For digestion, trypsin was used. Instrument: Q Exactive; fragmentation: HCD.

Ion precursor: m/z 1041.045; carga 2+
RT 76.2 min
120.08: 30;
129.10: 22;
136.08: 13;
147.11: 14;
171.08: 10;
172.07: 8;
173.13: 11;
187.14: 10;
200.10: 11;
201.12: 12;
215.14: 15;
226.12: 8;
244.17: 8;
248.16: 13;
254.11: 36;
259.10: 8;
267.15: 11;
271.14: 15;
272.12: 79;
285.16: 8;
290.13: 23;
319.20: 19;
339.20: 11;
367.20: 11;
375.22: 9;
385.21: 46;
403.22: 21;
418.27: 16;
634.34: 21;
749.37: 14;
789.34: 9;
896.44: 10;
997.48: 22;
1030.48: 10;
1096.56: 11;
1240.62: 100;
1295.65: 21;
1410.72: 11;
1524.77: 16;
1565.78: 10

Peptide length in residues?
20 residues.

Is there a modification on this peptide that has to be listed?
No.

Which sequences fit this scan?
STTLINGVAQVTFDSEVATK [confident]

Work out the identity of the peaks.
120.08 = F immonium; 129.10 = y1-H2O; 147.11 = y1; 171.08 = b2-H2O; 172.07 = internal NG; 173.13 = internal VT-CO; 187.14 = internal TL-CO; 200.10 = internal AQ; 201.12 = internal VT; 215.14 = internal TL; 248.16 = y2; 271.14 = internal NGV; 272.12 = b3-H2O; 285.16 = internal ING; 290.13 = b3; 319.20 = y3; 375.22 = a4; 385.21 = b4-H2O; 403.22 = b4; 418.27 = y4; 634.34 = y6; 749.37 = y7; 896.44 = y8; 997.48 = y9; 1096.56 = y10; 1295.65 = y12; 1565.78 = y15